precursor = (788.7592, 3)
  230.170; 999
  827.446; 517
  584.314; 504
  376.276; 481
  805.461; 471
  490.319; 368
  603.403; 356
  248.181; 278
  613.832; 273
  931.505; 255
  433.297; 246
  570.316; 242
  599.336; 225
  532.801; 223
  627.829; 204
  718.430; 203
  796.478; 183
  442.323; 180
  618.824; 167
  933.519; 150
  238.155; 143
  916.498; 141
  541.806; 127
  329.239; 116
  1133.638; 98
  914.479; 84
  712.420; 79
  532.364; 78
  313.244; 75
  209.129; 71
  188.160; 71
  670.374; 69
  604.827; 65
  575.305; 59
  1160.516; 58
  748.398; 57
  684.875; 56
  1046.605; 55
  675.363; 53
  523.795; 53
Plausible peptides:
- [+229.1629]-PGSQLDSM[+15.9949]LGSLQSDLNK[+229.1629], strong
Mods: a TMT 6/10/11-plex tag on the N-terminus, oxidation on M8 and a TMT 6/10/11-plex tag on K18 | Calculated monoisotopic mass: 2363.2408 Da | Backbone bonds with an ion: 12 of 17 | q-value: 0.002 | Source protein: Paxillin (PXN, P49023) | Position in protein: 330-347 | Stretches of unproven order: P1-Q4, M8-G10
Fragment assignments: 230.170 [tag ion] | 827.446 [b6] | 376.276 [y1] | 805.461 [y5] | 490.319 [y2] | 603.403 [y3] | 599.336 [b4] | 718.430 [y4] | 933.519 [y6] | 916.498 [y6-NH3] | 1133.638 [y8] | 914.479 [b7] | 712.420 [b5] | 1046.605 [y7]

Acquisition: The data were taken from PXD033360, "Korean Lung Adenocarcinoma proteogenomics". Sample species: Homo sapiens. Conditions of this sample: material: lung tissue; clinical group: never-smoker lung adenocarcinoma without EGFR or ALK alteration; extract: tryptic peptides, high-pH reversed-phase fraction, global proteome; fraction: 20. Proteins were digested with trypsin. Data were collected with HCD fragmentation on Q Exactive.